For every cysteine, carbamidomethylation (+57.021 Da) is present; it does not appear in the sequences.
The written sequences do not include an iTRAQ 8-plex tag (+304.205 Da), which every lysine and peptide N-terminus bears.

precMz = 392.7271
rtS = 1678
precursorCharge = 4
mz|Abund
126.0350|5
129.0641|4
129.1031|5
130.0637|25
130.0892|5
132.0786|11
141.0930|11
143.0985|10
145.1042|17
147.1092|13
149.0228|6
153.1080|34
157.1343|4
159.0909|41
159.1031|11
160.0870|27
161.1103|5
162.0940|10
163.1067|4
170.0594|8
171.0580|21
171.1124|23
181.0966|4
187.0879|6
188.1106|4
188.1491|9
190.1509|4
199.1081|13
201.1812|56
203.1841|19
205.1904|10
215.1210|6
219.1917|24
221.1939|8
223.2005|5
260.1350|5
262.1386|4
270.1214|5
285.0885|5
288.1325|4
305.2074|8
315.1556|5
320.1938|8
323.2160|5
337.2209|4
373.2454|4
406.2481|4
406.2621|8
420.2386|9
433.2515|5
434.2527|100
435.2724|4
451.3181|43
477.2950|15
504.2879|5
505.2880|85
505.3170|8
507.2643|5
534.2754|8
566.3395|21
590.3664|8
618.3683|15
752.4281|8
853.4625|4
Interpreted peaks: 451.32 = y1+; 566.34 = y2+; 752.43 = y3+; 853.46 = y4+; 434.25 = b1+; 505.29 = b2+; 618.37 = b3+; 406.26 = a1+; 477.30 = a2+; 590.37 = a3+; 159.09 = imm W; 305.21 = whole tag
Top candidate: EALPTWDK (confident, 99%)
PTMs: only the fixed ones
Formula: C58[13C]14H114N16[15N]2O20
Theoretical neutral mass: 1566.8867 Da
Matched intensity: 40%
Bonds covered: 7 of 7
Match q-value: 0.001
Protein match: COP9 signalosome complex subunit 4 (Cops4, O88544)
Residues: 365-372
Organism: Mus musculus
Measured neutral mass: 1566.879 Da
Stretches of unproven order: none

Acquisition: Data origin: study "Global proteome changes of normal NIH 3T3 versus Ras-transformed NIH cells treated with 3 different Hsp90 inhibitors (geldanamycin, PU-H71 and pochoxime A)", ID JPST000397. The biological material was derived from Mus musculus. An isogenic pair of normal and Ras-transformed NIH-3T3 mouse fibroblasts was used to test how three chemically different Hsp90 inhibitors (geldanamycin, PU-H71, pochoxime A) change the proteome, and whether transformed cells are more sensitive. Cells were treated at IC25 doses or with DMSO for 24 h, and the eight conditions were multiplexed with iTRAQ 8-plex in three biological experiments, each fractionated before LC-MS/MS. Conditions of this sample: material: cultured fibroblast cells; time: 24 h treatment; medium: DMEM with 10% fetal bovine serum; mixed in run: normal NIH-3T3 and Ras-transformed NIH-3T3 cells treated with vehicle (DMSO), geldanamycin, PU-H71 or pochoxime A. Digestion: trypsin. The instrument in this experiment was TripleTOF 5600.